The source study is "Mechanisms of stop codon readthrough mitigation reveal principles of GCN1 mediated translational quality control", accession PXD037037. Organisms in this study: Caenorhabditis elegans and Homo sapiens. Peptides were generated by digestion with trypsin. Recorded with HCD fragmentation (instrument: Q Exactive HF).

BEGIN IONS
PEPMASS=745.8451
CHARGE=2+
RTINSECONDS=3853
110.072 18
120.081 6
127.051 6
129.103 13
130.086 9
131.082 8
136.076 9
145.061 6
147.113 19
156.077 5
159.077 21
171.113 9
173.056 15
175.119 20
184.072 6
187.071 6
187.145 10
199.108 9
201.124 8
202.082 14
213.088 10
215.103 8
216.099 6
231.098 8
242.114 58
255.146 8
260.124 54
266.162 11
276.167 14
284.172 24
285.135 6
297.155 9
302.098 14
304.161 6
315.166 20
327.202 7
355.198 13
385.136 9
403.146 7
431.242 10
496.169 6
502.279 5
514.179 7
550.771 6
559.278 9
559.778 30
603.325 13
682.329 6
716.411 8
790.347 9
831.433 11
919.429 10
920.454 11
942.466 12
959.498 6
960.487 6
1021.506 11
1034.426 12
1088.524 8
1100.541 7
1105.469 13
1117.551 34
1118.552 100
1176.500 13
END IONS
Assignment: N(+0.98)GETEQDITAFHK
Conf.: 98%
Mods: deamidation on N1 | Formula: C63H95N17O25 | Theoretical neutral mass: 1489.6685 Da | Share of listed intensity explained: 26% | Backbone bonds with an ion: 11 of 12 | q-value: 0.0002 | Source protein: SH3 domain-containing protein (CELE_F49E2.2, A6ZJ46)
Peak labels: imm. H at 110.07, imm. F at 120.08, y1-H2O at 129.10, y1-NH3 at 130.09, a2 at 145.06, y1 at 147.11, b2 at 173.06, y2-H2O at 266.16, y2 at 284.17, b3 at 302.10, b4-H2O at 385.14, b4 at 403.15, y3 at 431.24, y4 at 502.28, b5-H2O at 514.18, y5 at 603.33, y6 at 716.41, y7 at 831.43, y8-NH3 at 942.47, y8 at 959.50